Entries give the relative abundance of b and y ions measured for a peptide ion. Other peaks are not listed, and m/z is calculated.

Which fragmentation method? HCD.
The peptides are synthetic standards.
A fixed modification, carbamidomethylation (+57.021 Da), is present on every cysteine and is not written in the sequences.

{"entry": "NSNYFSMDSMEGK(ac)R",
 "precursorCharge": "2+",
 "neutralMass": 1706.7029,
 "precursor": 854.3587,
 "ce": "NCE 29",
 "ms2": {"175.119": [80, "y1"], "202.082": [450, "b2"], "316.125": [240, "b3"], "402.246": [190, "y3"], "479.188": [260, "b4"], "531.289": [120, "y4"], "626.257": [40, "b5"], "662.329": [90, "y5"], "749.361": [340, "y6"], "864.388": [340, "y7"], "995.428": [300, "y8"], "1082.460": [1000, "y9"], "1229.529": [810, "y10"], "1392.592": [220, "y11"], "1506.635": [40, "y12"]}}

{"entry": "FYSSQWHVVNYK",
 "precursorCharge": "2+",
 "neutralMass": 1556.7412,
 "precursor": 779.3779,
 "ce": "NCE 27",
 "ms2": {"147.113": [230, "y1"], "310.176": [330, "y2"], "311.139": [480, "b2"], "398.171": [190, "b3"], "424.219": [530, "y3"], "473.251": [30, "y7^2"], "485.203": [30, "b4"], "523.287": [480, "y4"], "537.280": [40, "y8^2"], "580.796": [260, "y9^2"], "613.262": [90, "b5"], "622.356": [360, "y5"], "624.312": [1000, "y10^2"], "705.844": [430, "y11^2"], "759.415": [610, "y6"], "799.341": [100, "b6"], "936.400": [210, "b7"], "945.494": [520, "y7"], "1035.468": [260, "b8"], "1073.553": [150, "y8"], "1134.537": [240, "b9"], "1160.585": [210, "y9"], "1247.617": [650, "y10"], "1410.680": [30, "y11"], "1411.643": [130, "b11"]}}

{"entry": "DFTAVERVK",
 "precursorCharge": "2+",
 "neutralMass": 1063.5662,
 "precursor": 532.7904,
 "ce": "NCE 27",
 "ms2": {"147.113": [110, "y1"], "246.181": [40, "y2"], "263.103": [570, "b2"], "315.700": [30, "y5^2"], "351.219": [80, "y6^2"], "364.150": [320, "b3"], "401.743": [1000, "y7^2"], "402.282": [80, "y3"], "410.203": [40, "b7^2"], "435.187": [150, "b4"], "459.738": [20, "b8^2"], "475.277": [490, "y8^2"], "531.325": [510, "y4"], "534.256": [70, "b5"], "630.393": [660, "y5"], "663.298": [10, "b6"], "701.430": [820, "y6"], "802.478": [820, "y7"], "819.400": [80, "b7"], "918.468": [120, "b8"]}}

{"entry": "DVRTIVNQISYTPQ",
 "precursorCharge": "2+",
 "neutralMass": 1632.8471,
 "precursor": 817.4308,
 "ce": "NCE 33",
 "ms2": {"147.076": [220, "y1"], "244.129": [1000, "y2"], "345.177": [90, "y3"], "399.727": [10, "b7^2"], "463.756": [40, "b8^2"], "563.814": [20, "b10^2"], "585.336": [30, "b5"], "684.404": [50, "b6"], "798.447": [30, "b7"], "926.505": [70, "b8"], "1039.589": [50, "b9"], "1126.621": [40, "b10"], "1289.685": [40, "b11"], "1390.733": [100, "b12"]}}

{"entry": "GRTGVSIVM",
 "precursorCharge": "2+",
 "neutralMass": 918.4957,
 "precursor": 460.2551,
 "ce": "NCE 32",
 "ms2": {"150.058": [540, "y1"], "214.130": [10, "b2"], "249.127": [220, "y2"], "279.653": [10, "b6^2"], "336.195": [20, "b7^2"], "471.267": [50, "b5"], "558.299": [510, "b6"], "671.383": [1000, "b7"], "770.452": [270, "b8"]}}

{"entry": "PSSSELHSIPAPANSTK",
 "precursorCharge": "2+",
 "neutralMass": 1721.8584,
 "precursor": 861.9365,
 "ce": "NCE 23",
 "ms2": {"248.160": [40, "y2"], "335.193": [20, "y3"], "449.235": [20, "y4"], "488.199": [60, "b5"], "520.273": [10, "y5"], "601.283": [140, "b6"], "617.325": [210, "y6"], "618.341": [30, "y12^2"], "738.342": [290, "b7"], "769.894": [110, "y15^2"], "785.415": [1000, "y8"], "788.884": [20, "b16^2"], "813.410": [50, "y16^2"], "825.374": [150, "b8"], "898.499": [130, "y9"], "938.458": [620, "b9"], "985.531": [280, "y10"], "1106.548": [190, "b11"], "1122.590": [210, "y11"], "1235.674": [30, "y12"]}}

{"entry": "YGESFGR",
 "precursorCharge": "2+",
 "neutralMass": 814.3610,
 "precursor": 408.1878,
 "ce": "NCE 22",
 "ms2": {"175.119": [10, "y1"], "221.092": [340, "b2"], "232.140": [90, "y2"], "350.135": [110, "b3"], "379.209": [130, "y3"], "437.167": [30, "b4"], "466.241": [450, "y4"], "595.283": [460, "y5"], "652.305": [1000, "y6"]}}

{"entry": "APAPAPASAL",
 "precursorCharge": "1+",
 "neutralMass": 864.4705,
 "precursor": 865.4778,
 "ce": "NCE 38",
 "ms2": {"132.102": [40, "y1"], "169.097": [1000, "b2"], "203.139": [60, "y2"], "240.134": [430, "b3"], "290.171": [90, "y3"], "337.187": [530, "b4"], "361.208": [30, "y4"], "408.224": [160, "b5"], "458.261": [600, "y5"], "505.277": [20, "b6"], "529.298": [60, "y6"], "576.314": [10, "b7"], "626.351": [90, "y7"], "663.346": [10, "b8"], "697.388": [10, "y8"], "794.441": [10, "y9"]}}

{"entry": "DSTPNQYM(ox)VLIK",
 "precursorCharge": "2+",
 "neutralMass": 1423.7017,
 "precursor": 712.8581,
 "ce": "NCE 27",
 "ms2": {"147.113": [70, "y1"], "203.066": [20, "b2"], "260.197": [60, "y2"], "373.281": [40, "y3"], "472.349": [20, "y4"], "512.778": [20, "y8^2"], "561.305": [1000, "y9^2"], "611.829": [160, "y10^2"], "619.385": [40, "y5"], "782.448": [90, "y6"], "910.507": [80, "y7"], "1024.550": [70, "y8"], "1121.602": [280, "y9"]}}

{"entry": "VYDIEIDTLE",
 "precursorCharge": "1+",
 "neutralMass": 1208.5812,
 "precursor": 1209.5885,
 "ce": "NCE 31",
 "ms2": {"148.060": [20, "y1"], "261.145": [50, "y2"], "263.139": [130, "b2"], "378.166": [1000, "b3"], "477.219": [20, "y4"], "491.250": [260, "b4"], "620.293": [480, "b5"], "733.377": [150, "b6"], "848.404": [40, "b7"], "949.451": [40, "b8"]}}

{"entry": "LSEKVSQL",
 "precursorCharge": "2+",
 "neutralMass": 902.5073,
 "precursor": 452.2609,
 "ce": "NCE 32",
 "ms2": {"132.102": [1000, "y1"], "201.123": [360, "b2"], "260.160": [50, "y2"], "330.166": [190, "b3"], "347.193": [90, "y3"], "458.261": [70, "b4"], "557.329": [200, "b5"], "574.356": [160, "y5"], "644.361": [130, "b6"], "703.398": [350, "y6"], "772.420": [240, "b7"], "790.430": [660, "y7"]}}

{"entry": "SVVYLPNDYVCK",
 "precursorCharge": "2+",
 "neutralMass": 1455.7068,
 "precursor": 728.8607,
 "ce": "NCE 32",
 "ms2": {"147.113": [20, "y1"], "187.108": [640, "b2"], "286.176": [630, "b3"], "307.143": [220, "y2"], "406.212": [120, "y3"], "448.203": [160, "y7^2"], "449.239": [140, "b4"], "504.745": [40, "y8^2"], "562.324": [10, "b5"], "569.275": [120, "y4"], "684.302": [60, "y5"], "798.345": [50, "y6"], "895.398": [1000, "y7"], "1008.482": [200, "y8"], "1171.545": [160, "y9"], "1270.614": [50, "y10"]}}

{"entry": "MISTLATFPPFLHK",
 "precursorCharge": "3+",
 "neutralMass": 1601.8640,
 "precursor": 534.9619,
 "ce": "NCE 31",
 "ms2": {"147.113": [30, "y1"], "245.132": [120, "b2"], "321.192": [20, "y5^2"], "332.164": [20, "b3"], "369.719": [340, "y6^2"], "397.256": [50, "y3"], "433.212": [20, "b4"], "443.253": [20, "y7^2"], "529.295": [30, "y9^2"], "544.324": [30, "y4"], "546.296": [30, "b5"], "585.837": [20, "y10^2"], "617.333": [20, "b6"], "641.377": [280, "y5"], "679.877": [50, "y12^2"], "718.380": [20, "b7"], "738.430": [1000, "y6"], "885.498": [170, "y7"], "986.546": [190, "y8"], "1057.583": [140, "y9"], "1170.667": [20, "y10"]}}